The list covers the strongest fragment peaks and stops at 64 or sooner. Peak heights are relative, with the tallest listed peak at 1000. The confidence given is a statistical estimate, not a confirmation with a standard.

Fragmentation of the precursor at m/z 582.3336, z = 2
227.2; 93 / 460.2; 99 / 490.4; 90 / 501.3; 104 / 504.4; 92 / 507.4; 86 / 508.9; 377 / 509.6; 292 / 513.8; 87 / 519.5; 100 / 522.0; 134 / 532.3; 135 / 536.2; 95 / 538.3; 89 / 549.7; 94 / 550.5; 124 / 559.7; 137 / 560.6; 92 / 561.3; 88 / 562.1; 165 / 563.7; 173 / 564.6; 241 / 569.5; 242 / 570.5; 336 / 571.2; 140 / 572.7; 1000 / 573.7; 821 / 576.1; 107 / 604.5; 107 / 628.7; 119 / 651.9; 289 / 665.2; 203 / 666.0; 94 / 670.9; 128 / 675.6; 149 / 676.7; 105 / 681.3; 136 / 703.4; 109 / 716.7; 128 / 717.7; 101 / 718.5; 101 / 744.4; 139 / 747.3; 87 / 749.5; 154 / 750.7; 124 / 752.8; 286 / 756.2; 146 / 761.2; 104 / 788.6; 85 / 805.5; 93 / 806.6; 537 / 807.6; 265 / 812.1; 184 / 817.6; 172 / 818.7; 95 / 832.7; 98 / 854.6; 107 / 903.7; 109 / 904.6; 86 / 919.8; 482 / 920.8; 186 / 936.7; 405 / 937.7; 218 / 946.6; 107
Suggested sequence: FPLGYVQAIR
Posterior probability: 0.99
Monoisotopic mass: 1162.6499 Da | Backbone bonds with an ion: 5 of 9 | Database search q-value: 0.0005
Labelled peaks: 227.2 is b2-H2O, 508.9 is y9++, 749.5 is y6, 788.6 is b7-NH3 or y7-H2O, 805.5 is b7, 806.6 is y7, 807.6 is y7 isotope, 919.8 is y8, 920.8 is y8 isotope

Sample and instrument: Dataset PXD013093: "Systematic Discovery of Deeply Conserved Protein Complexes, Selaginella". Source species: Selaginella moellendorffii. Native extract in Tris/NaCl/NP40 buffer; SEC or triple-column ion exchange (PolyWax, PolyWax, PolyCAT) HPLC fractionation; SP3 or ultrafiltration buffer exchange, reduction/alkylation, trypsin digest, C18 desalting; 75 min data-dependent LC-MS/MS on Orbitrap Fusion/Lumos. The protease used was trypsin. The spectra were recorded on Orbitrap Fusion Lumos. MS2 resolution: low (0.5 m/z tolerance).